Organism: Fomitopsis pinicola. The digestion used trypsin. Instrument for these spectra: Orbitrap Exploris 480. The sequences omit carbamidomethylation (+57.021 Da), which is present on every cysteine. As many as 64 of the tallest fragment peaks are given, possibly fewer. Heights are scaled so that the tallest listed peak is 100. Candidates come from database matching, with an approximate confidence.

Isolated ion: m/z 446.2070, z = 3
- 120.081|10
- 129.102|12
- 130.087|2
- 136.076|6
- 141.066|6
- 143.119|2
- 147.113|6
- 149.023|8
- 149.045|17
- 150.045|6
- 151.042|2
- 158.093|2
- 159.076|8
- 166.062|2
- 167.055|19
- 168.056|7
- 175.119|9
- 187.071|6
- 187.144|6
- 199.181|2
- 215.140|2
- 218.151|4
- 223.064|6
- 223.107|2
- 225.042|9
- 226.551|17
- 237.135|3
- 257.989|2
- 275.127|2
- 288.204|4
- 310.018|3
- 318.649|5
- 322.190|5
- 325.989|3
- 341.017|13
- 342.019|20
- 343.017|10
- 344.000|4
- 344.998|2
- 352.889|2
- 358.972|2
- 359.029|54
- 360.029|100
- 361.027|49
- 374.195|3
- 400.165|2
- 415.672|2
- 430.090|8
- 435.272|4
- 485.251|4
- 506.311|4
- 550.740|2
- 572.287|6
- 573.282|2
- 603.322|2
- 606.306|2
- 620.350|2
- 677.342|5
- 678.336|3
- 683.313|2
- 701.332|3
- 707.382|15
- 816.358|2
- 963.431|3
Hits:
* VHHFDESYFR: 0.90
Formula: C62H81N17O17
Precursor mass error: -0.3 ppm
Cleavages seen: 8 of 9
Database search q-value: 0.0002
Order taken from the database: V1-H2
Annotation:
ion	m/z
imm. F	120.081
imm. Y	136.076
y(1)-NH3	158.093
y(1)	175.119
b(2)	237.135
b(5)(2+)	318.649
y(2)	322.190
b(3)	374.195
y(6)-NH3(2+)	400.165
y(3)	485.251
y(8)(2+)	550.740
y(4)	572.287
y(5)-H2O	683.313
y(5)	701.332
y(6)	816.358
y(7)	963.431